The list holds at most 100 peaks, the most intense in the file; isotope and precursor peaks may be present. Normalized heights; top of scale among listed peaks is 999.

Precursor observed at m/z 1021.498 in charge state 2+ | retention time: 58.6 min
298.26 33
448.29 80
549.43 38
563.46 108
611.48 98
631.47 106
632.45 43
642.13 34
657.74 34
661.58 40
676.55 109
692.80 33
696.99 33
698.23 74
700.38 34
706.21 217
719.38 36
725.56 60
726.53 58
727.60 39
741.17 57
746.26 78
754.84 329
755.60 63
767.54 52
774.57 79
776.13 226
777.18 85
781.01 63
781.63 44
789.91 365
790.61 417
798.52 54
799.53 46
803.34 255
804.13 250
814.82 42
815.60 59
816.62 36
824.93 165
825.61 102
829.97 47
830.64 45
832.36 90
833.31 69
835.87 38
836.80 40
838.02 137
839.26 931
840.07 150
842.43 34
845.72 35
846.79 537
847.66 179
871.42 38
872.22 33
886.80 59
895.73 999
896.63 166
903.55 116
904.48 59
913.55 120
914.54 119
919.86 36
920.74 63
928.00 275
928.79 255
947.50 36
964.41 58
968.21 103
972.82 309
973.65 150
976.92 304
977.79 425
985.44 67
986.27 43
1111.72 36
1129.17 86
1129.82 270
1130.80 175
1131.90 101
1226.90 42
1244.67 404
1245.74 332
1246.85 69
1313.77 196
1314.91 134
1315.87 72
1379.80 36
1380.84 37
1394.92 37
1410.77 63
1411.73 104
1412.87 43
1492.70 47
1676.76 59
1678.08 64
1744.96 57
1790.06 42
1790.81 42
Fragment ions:
298.26 b3
549.43 b6
631.47 y6
632.45 y6+i
700.38 y7-H3PO4
774.57 b8
798.52 y7
903.55 b9
904.48 b9+i
913.55 y8
972.82 precursor-H3PO4²⁺
1111.72 b11-H2O
1129.82 b11
1130.80 b11+i
1244.67 b12
1245.74 b12+i
1313.77 b13-H3PO4
1314.91 b13-H3PO4+i
1410.77 b14-H3PO4
1411.73 b13
1412.87 b13+i
1676.76 b16
1744.96 y16
1790.06 b17
Interpretation: LPSPPGPQELLDS(ph)PPALYA
Estimated confidence: firm, 99%
Chemical formula: C91H141N20O31P
Explained intensity: 23%
Cleavages seen: 9 of 18
Source protein: Docking protein 1 (DOK1, Q99704)
Species: Homo sapiens
Observed mass: 2040.981 Da
Specificity: one end was not made by the enzyme
Order not shown by the fragments: L1-S3, P4-G6, P7-Q8, P14-A16, Y18-A19

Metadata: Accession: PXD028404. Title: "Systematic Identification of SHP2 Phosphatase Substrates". The sample analysed here came from Homo sapiens. Conditions of this sample: strain: HEK293 SHP2 knockout; material: cells; genotype: wild-type SHP2; treatment: EGF. Protein cleavage by trypsin. The mass spectrometer used was LTQ Orbitrap Velos, with CID as the fragmentation method. Fragment masses are of low resolution, good to about 0.5 m/z.